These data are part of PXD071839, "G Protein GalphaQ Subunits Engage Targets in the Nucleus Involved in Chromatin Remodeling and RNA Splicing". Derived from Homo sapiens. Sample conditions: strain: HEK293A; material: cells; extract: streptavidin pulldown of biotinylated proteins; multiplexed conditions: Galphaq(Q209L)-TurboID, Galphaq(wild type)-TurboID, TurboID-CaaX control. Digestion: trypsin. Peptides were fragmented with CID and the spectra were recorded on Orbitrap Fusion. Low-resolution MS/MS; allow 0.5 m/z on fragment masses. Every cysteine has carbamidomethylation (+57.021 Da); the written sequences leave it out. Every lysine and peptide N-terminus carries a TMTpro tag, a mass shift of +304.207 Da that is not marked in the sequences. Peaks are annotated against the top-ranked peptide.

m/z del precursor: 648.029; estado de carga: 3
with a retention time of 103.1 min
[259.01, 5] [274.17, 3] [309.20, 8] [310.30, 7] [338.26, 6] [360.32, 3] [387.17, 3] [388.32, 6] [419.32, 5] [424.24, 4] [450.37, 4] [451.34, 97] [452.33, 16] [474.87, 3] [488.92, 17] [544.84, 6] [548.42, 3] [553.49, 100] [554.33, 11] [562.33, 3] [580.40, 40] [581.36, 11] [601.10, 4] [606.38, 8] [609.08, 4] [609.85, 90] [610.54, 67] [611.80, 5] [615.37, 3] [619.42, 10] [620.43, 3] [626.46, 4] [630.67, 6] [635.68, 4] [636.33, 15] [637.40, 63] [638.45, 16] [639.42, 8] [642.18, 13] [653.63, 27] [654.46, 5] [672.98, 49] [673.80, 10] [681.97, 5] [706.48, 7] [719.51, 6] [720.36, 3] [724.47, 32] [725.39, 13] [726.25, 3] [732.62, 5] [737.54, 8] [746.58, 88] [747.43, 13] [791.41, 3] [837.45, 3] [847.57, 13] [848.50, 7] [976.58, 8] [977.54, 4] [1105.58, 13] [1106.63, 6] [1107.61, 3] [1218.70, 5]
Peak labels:
553.49: b(7)++
451.34: y(1)
609.85: b(8)++
746.58: b(11)++
637.40: y(3)
672.98: b(10)-H2O++
580.40: y(2)
724.47: y(4)
653.63: b(9)++
488.92: b(6)++
452.33: y(1) isotope
638.45: y(3) isotope
642.18: precursor-H2O+++
847.57: b(5)
725.39: y(4) isotope
1105.58: b(7)
581.36: y(2) isotope
619.42: y(3)-H2O
606.38: b(3)
976.58: b(6)
848.50: b(5) isotope
706.48: y(4)-H2O
719.51: b(4)
1106.63: b(7) isotope
1218.70: b(8)
419.32: y(5)++
681.97: b(10)++
977.54: b(6) isotope
837.45: y(5)
562.33: y(2)-H2O
720.36: b(4) isotope
548.42: y(7)++
ID: TAELQEELSGEK
Probability: 0.99
Modifications: only the fixed ones | Chemical formula: C71[13C]14H142N16[15N]4O30 | Matched intensity: 77% | Cleavages seen: 9 of 11 | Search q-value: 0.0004